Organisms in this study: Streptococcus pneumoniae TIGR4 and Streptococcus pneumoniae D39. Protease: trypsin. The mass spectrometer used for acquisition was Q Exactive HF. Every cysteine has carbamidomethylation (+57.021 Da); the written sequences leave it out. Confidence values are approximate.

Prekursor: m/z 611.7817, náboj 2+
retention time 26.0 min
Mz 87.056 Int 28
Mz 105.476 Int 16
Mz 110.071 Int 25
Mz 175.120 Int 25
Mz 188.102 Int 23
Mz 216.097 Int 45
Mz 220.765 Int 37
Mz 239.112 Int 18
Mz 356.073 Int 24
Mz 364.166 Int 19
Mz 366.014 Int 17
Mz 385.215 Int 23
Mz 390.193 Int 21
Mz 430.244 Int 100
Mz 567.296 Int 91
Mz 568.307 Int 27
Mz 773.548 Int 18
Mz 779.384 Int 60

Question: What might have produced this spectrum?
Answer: NTNNPDHPGTR
Certainty: secure

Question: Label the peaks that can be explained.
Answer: 87.056 a_1, 110.071 imm(H), 175.120 y_1, 188.102 a_2, 216.097 b_2, 390.193 y_7²⁺, 430.244 y_4, 567.296 y_5, 779.384 y_7

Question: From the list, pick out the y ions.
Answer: y1, y4, y5 and y7.

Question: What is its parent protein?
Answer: Aspartokinase (SPD_0377, A0A0H2ZN74, Streptococcus pneumoniae), residues 276 to 286.